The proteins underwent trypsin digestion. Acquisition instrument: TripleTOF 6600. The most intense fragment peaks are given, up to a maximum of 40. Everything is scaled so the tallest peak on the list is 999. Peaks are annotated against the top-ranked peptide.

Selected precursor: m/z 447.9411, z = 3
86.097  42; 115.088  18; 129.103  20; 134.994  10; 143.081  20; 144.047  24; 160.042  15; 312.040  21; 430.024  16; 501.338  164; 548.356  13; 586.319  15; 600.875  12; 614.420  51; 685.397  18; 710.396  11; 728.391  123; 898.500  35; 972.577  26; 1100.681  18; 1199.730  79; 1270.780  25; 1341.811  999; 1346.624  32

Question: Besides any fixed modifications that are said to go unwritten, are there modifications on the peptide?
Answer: No, none.

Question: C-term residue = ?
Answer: Lysine, written K.

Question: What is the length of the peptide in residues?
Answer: It contains 14 residues.

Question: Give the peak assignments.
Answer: 501.338 (y5) | 614.420 (y6 +L) | 972.577 (y10) | 1100.681 (y11 +K) | 1199.730 (y12 +V) | 1270.780 (y13 +A) | 143.081 (b2 +AA) | 728.391 (b8) | 898.500 (b10 +LG) | 129.103 (y1-H2O) | 710.396 (b8-H2O) | 115.088 (a2) | 1341.811 (precursor) | 86.097 (immonium L/I)

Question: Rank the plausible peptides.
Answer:
* AAVKAGTELGLIAK: confident